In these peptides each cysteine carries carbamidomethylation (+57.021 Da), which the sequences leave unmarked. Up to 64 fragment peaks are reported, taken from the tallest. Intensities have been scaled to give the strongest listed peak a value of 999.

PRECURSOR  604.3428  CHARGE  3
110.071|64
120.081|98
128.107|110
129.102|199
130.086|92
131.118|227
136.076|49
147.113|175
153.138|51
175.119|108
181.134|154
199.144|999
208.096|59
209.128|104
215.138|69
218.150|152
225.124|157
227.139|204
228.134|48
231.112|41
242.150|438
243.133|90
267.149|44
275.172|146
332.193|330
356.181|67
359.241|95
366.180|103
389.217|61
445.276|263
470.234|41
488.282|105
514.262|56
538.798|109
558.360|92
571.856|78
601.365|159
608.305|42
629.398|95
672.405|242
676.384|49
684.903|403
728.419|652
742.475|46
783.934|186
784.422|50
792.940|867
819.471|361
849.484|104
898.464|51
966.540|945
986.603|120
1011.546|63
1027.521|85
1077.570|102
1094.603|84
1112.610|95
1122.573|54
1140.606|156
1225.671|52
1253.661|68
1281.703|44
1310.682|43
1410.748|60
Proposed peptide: [Acetyl]-ALESPERPFLAILGGAK
Reliability: very high, 99%
Other contenders: none
Molecular formula: C83H135N21O24 | Monoisotopic mass: 1809.9989 Da | Explained intensity: 57% | Protein's organism: Homo sapiens | Residues the ladder does not order: P5-E6, P8-F9
Fragment annotation:
110.071|64 = unassigned
120.081|98 = imm F
128.107|110 = unassigned
129.102|199 = y1-H2O
130.086|92 = y1-NH3
131.118|227 = unassigned
136.076|49 = unassigned
147.113|175 = y1
153.138|51 = unassigned
175.119|108 = unassigned
181.134|154 = unassigned
199.144|999 = a2
208.096|59 = unassigned
209.128|104 = b2-H2O
215.138|69 = internal LE-CO
218.150|152 = y2
225.124|157 = internal LE-H2O
227.139|204 = b2
228.134|48 = internal LGG
231.112|41 = unassigned
242.150|438 = unassigned
243.133|90 = internal LE
267.149|44 = unassigned
275.172|146 = y3
332.193|330 = y4
356.181|67 = b3
359.241|95 = unassigned
366.180|103 = unassigned
389.217|61 = unassigned
445.276|263 = y5
470.234|41 = internal SPER
488.282|105 = unassigned
514.262|56 = unassigned
538.798|109 = unassigned
558.360|92 = y6
571.856|78 = y11^2
601.365|159 = unassigned
608.305|42 = unassigned
629.398|95 = y7
672.405|242 = unassigned
676.384|49 = y13-NH3^2
684.903|403 = y13^2
728.419|652 = y14^2
742.475|46 = y8
783.934|186 = y15-H2O^2
784.422|50 = y15-NH3^2
792.940|867 = y15^2
819.471|361 = unassigned
849.484|104 = y16^2
898.464|51 = unassigned
966.540|945 = unassigned
986.603|120 = y10
1011.546|63 = unassigned
1027.521|85 = unassigned
1077.570|102 = unassigned
1094.603|84 = unassigned
1112.610|95 = unassigned
1122.573|54 = unassigned
1140.606|156 = unassigned
1225.671|52 = unassigned
1253.661|68 = b11
1281.703|44 = unassigned
1310.682|43 = unassigned
1410.748|60 = unassigned
Probably co-isolated: IQFFAIEIAR (2+, m/z 604.35): y1 175.119, b2 242.150, y3 359.241, b3 389.217, y4 488.282, y5 601.365, y6 672.405, y7 819.471, y8 966.540, y9 1094.603

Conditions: The sample was prepared from Homo sapiens. Conditions of this sample: clinical group: histologically normal; time: adult; material: B cells; extract: SDS-PAGE gel protein fractionation; method: gel fractionation, LTQ Orbitrap Elite; fraction: 17. Protease: trypsin. Fragmented by HCD.